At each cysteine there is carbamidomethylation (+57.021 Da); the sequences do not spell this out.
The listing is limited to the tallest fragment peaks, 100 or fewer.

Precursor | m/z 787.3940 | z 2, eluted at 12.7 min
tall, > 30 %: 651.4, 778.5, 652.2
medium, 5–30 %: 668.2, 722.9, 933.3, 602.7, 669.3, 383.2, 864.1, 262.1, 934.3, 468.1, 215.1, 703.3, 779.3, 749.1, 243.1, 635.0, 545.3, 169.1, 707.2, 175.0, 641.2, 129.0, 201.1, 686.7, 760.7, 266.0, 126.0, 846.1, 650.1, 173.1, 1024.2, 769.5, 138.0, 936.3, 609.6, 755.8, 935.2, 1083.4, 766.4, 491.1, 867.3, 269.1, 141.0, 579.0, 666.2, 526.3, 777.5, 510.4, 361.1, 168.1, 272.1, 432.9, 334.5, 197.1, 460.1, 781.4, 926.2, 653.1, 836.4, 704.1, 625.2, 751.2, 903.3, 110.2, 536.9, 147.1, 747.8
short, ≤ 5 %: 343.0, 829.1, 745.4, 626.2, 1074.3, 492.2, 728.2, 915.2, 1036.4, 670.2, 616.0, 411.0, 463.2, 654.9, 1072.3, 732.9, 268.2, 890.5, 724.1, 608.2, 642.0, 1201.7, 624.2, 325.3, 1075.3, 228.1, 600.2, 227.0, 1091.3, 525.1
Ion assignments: 175.0 -> y1 +R; 491.1 -> y4 +TNT; 707.2 -> y6 +SE; 836.4 -> y7 +E; 933.3 -> y8 +P; 545.3 -> y9(2+) +R; 722.9 -> y12(2+) +LIE; 243.1 -> b2 +EL; 641.2 -> b5 +IER; 867.3 -> b7 +PE; 1083.4 -> b9 +SE; 468.1 -> b4-NH3; 624.2 -> b5-NH3; 215.1 -> a2; 778.5 -> parent-H2O(2+); 642.0 -> b5 isotope; 934.3 -> y8 isotope
Putative peptide: ELIERPESETNTR
Assignment confidence: confident
Intensity explained: 27%; Bond coverage: 8 of 12; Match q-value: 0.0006; From protein: Host cell factor (Hcf, Q9V4C8); Position in protein: 1220-1232; Taxon: Drosophila melanogaster; Neutral mass: 1572.773 Da

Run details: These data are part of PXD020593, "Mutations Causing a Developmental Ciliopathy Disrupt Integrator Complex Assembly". Species in the dataset: Drosophila melanogaster and Homo sapiens. Nuclear extracts, anti-FLAG agarose immunoprecipitation, S-Trap digestion with trypsin; nanoLC-MS/MS on C18 PepMap column, Orbitrap Fusion, positive mode top-speed DDA with ion-trap CID MS/MS, label free. The sample: strain: S2. The peptides result from digestion with trypsin. MS instrument: Orbitrap Fusion. The fragment scans are low resolution (about ±0.5 m/z).